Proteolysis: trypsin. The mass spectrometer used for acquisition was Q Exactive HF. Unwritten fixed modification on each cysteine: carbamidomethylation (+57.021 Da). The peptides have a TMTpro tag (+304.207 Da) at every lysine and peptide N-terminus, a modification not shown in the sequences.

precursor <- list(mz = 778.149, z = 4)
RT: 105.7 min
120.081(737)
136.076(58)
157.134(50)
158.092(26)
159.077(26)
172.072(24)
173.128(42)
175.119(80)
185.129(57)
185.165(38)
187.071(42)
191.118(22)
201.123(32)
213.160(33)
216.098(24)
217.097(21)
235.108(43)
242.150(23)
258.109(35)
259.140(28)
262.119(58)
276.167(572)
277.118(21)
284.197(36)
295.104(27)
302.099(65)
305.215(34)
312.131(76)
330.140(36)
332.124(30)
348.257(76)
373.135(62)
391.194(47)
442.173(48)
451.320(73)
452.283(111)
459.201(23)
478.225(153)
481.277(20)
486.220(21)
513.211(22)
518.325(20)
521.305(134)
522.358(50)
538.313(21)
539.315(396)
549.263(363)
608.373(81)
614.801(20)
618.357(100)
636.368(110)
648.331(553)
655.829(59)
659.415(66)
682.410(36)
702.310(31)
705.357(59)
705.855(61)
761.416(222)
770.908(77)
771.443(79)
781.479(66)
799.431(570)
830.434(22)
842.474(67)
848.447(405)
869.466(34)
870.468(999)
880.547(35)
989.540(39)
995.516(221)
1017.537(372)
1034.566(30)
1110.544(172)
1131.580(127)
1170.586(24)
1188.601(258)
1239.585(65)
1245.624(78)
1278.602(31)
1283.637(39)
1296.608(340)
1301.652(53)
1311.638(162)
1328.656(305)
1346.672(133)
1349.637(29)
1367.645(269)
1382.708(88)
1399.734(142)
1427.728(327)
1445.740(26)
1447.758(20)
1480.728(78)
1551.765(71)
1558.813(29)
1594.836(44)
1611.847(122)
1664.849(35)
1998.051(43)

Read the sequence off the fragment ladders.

The precursor sits at m/z 778.149 with charge 4+, so the neutral mass is 3108.567 Da.

y series, reading in from the C-terminus, initial value water plus a proton (19.018):
y1 175.119: +156.101 = R
y2 276.167: +101.048 = T
y3 391.194: +115.027 = D
y4 478.225: +87.031 = S
y5 549.263: +71.038 = A
y6 648.331: +99.068 = V
y7 761.416: +113.085 = L/I
y8 848.447: +87.031 = S
y9 995.516: +147.069 = F
y10 1110.544: +115.028 = D
y11 1239.585: +129.041 = E
y12 1296.608: +57.023 = G
y13 1367.645: +71.037 = A
y14 1480.728: +113.083 = L/I
y15 1551.765: +71.037 = A
y16 1664.849: +113.084 = L/I
Delta mass, final y ion to intact peptide (MH+): 1444.73 = unidentified residues

b series | from N-terminus | start H+ (1.007):
b1 452.283: +451.276 = F with the terminal +304.21
b2 539.315: +87.032 = S
b3 636.368: +97.053 = P
b4 799.431: +163.063 = Y
b5 870.468: +71.037 = A
b6 1017.537: +147.069 = F
b7 1131.580: +114.043 = N
b8 1188.601: +57.021 = G
b9 1245.624: +57.023 = G
b10 1346.672: +101.048 = T
b11 1445.740: +99.068 = V
b12 1558.813: +113.073 = L/I

With a calculated mass of 3108.573 Da, FSPYAFNGGTVLAIAGEDFSIVASDTR is the matched peptide. The steps do not tell L from I, so the letters chosen there are not shown by the ladders.

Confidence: 99%
Peak labels: 120.081 immonium F, 136.076 immonium Y, 157.134 LA-CO internal, 158.092 y1-NH3+, 159.077 GT internal, 172.072 NG internal, 173.128 TV-CO internal, 175.119 y1+, 185.129 LA internal, 185.165 VL-CO internal, 187.071 GE internal, 201.123 TV internal, 213.160 VL internal, 216.098 GGT internal, 235.108 YA internal, 242.150 IAG internal, 258.109 AGE internal, 259.140 y2-NH3+, 262.119 FN internal, 276.167 y2+, 284.197 VLA internal, 302.099 GED internal, 305.215 cleaved tag, 330.140 NGGT internal, 373.135 AGED internal, 391.194 y3+, 452.283 b1+, 478.225 y4+, 521.305 b2-H2O+, 539.315 b2+, 549.263 y5+, 608.373 a3+, 618.357 b3-H2O+, 636.368 b3+, 648.331 y6+, 761.416 y7+, 799.431 b4+, 830.434 y8-H2O+, 842.474 a5+, 848.447 y8+, 870.468 b5+, 989.540 a6+, 995.516 y9+, 1017.537 b6+, 1110.544 y10+, 1131.580 b7+, 1170.586 b8-H2O+, 1188.601 b8+, 1239.585 y11+, 1245.624 b9+, 1278.602 y12-H2O+, 1296.608 y12+, 1328.656 b10-H2O+, 1346.672 b10+, 1349.637 y13-H2O+, 1367.645 y13+, 1427.728 b11-H2O+, 1445.740 b11+, 1480.728 y14+, 1551.765 y15+, 1558.813 b12+, 1611.847 b13-H2O+, 1664.849 y16+